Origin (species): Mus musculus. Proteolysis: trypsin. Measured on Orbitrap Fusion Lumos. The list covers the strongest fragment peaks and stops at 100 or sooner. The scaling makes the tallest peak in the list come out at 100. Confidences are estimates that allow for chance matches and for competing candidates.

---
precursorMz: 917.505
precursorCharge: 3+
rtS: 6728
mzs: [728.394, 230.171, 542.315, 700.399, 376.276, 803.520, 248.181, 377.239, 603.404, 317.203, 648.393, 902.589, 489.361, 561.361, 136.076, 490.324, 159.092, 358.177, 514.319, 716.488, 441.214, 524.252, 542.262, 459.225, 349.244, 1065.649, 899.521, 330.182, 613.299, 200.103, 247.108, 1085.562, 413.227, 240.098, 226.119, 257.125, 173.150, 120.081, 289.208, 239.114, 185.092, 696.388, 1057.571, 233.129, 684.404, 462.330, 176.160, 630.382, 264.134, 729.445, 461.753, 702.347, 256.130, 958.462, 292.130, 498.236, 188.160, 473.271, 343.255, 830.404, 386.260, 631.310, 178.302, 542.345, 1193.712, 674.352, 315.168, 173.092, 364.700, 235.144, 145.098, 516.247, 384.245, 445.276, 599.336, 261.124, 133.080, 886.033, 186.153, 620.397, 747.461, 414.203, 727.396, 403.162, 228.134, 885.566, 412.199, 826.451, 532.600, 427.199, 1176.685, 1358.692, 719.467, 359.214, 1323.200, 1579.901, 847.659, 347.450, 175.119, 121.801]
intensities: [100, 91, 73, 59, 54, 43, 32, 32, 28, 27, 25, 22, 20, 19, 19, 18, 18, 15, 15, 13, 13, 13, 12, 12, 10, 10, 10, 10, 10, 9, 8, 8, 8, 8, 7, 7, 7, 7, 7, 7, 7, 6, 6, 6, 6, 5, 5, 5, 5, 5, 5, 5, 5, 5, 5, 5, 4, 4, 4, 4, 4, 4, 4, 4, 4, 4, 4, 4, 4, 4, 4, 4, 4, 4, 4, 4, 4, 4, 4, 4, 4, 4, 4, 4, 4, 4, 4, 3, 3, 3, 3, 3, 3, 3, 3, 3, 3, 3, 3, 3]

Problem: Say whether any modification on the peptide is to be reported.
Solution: Yes, specifically a TMT 6/10/11-plex tag on the N-terminus and a TMT 6/10/11-plex tag on K20.

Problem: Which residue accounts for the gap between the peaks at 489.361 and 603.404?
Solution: Observed difference: 114.043. Matching residue: asparagine (N). Residue mass: 114.043.

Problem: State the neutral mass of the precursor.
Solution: By the relation M = (m/z − 1.00728) × 3, M is 2749.493 Da.

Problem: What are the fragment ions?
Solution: b4 728.394; intact tag 230.171; b3 542.315; a4 700.399; y1 376.276; y5 803.520; y3 603.404; b1 317.203; y6 902.589; y2 489.361; immonium Y 136.076; immonium W 159.092; int. PPY 358.177; a3 514.319; y4 716.488; int. PPYT 459.225; y7 1065.649; int. AQ 200.103; b7 1085.562; int. PQ 226.119; int. QQ 257.125; a1 289.208; a7 1057.571; int. PY-CO 233.129; int. QY-CO 264.134; int. QY 292.130; a2 386.260; int. PPYTTA 631.310; y8 1193.712; int. SLN 315.168; int. TA 173.092; int. TA-CO 145.098; int. PY 261.124; int. LN 228.134; y6-NH3 885.566; int. PQW 412.199; y8-NH3 1176.685; b10 1358.692

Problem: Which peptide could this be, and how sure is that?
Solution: [TMT6plex]-SPQWPPYTTAAQQYVSLNLK[TMT6plex]
Match confidence: 0.99

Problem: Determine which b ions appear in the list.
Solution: b1, b3, b4, b7 and b10.